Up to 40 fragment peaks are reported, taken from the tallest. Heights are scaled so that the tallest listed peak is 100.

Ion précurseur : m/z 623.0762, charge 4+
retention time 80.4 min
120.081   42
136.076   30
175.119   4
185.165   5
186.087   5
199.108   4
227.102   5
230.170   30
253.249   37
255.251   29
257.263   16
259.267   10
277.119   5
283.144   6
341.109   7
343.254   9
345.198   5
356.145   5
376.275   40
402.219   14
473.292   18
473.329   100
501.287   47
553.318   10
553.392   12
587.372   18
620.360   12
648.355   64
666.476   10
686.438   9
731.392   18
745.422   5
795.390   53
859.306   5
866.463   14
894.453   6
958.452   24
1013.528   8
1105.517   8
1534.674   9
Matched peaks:
120.081 → imm. F
136.076 → imm. Y
186.087 → int(NA)
230.170 → cleaved tag
277.119 → int(FE)
345.198 → b1
376.275 → y1
402.219 → b2
473.292 → a3
473.329 → y2
501.287 → b3
587.372 → y3
620.360 → a4
648.355 → b4
686.438 → y4
731.392 → b5-CH4SO
795.390 → b5
894.453 → b6-CH4SO
958.452 → b6
1105.517 → b7
1534.674 → b11
Peptide call: (tmt)-DGVFM(ox)YFEDNAGVIVNPK(tmt)
Estimated probability: 99%
Formula: C108[13C]8H175N23[15N]2O33S
Precursor error: +1.7 ppm
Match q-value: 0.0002
Protein: 60S ribosomal protein L23A (KIW84_031938, A0A9D4W3X7)
Position in protein: 92-109
Order not fixed by the main ion series: E8-A11, G12-I14

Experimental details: The sample under study is from Lathyrus oleraceus subsp. oleraceus. Sample details: material: seed protein isolate. Proteolytic enzyme: trypsin. Instrument: Q Exactive.